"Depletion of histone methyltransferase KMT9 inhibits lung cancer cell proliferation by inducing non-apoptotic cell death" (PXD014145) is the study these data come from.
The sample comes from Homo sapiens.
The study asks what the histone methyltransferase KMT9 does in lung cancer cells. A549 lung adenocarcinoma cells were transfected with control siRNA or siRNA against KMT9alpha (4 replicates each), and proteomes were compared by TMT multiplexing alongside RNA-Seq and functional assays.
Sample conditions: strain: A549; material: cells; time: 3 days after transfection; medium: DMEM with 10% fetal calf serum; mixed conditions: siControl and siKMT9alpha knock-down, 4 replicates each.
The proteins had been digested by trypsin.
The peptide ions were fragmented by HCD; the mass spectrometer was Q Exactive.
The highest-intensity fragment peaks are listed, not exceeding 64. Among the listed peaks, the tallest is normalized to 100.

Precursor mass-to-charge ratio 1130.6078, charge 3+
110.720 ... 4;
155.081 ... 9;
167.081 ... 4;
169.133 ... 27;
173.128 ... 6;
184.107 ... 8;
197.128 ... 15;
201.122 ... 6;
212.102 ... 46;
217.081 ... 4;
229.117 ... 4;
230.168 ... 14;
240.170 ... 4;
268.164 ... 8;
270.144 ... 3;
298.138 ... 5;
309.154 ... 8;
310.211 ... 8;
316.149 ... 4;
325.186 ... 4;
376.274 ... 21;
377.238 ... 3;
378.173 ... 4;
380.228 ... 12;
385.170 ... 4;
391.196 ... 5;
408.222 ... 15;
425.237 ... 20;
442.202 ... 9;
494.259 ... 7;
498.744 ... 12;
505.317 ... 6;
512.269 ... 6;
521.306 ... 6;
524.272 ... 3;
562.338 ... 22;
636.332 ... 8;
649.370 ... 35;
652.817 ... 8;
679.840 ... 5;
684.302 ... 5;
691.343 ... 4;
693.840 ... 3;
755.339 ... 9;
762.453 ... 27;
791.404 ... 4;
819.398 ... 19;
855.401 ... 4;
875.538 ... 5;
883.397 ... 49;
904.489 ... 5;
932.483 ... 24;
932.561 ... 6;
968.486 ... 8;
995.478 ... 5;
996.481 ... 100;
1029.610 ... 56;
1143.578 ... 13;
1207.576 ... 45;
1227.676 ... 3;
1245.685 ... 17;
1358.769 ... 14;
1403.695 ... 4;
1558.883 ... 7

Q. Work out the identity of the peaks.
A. 376.274 (y1 +K(+229.16)), 505.317 (y2 +E), 562.338 (y3 +G), 649.370 (y4 +S), 325.186 (y4 2+), 762.453 (y5 +L), 875.538 (y6 +I), 932.561 (y7 +G), 1029.610 (y8 +P), 1245.685 (y10 +DT), 1358.769 (y11 +I), 1558.883 (y13 +SI), 377.238 (b1 +(+229.16)-F), 524.272 (b2 +M(+15.99)), 684.302 (b3 +C(+57.02)), 755.339 (b4 +A), 883.397 (b5 +Q), 996.481 (b6 +L), 1207.576 (b8 +PN), 1403.695 (b10 +PV), 1227.676 (y10-H2O), 691.343 (b4-CH4SO), 819.398 (b5-CH4SO), 932.483 (b6-CH4SO), 1143.578 (b8-CH4SO), 855.401 (a5), 968.486 (a6), 155.081 (internal PG), 169.133 (internal PV-CO), 173.128 (internal SI-CO), 184.107 (internal PN-CO), 197.128 (internal PV), 201.122 (internal SI), 212.102 (internal PN), 217.081 (internal DT), 229.117 (internal LD), 268.164 (internal PGI), 298.138 (internal LDS-H2O), 309.154 (internal PNP), 310.211 (internal PVL), 316.149 (internal LDS), 408.222 (internal PNPV), 425.237 (internal PVLD), 512.269 (internal PVLDS), 521.306 (internal PNPVL), 636.332 (internal PNPVLD), 230.168 (tag ion)

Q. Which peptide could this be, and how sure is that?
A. (+229.16)-FM(+15.99)C(+57.02)AQLPNPVLDSISIIDTPGILSGEK(+229.16)
Match confidence: 99%

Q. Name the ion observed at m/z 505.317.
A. You are looking at y2 at m/z 505.317, which corresponds to the last 2 residues (EK), charge 1+.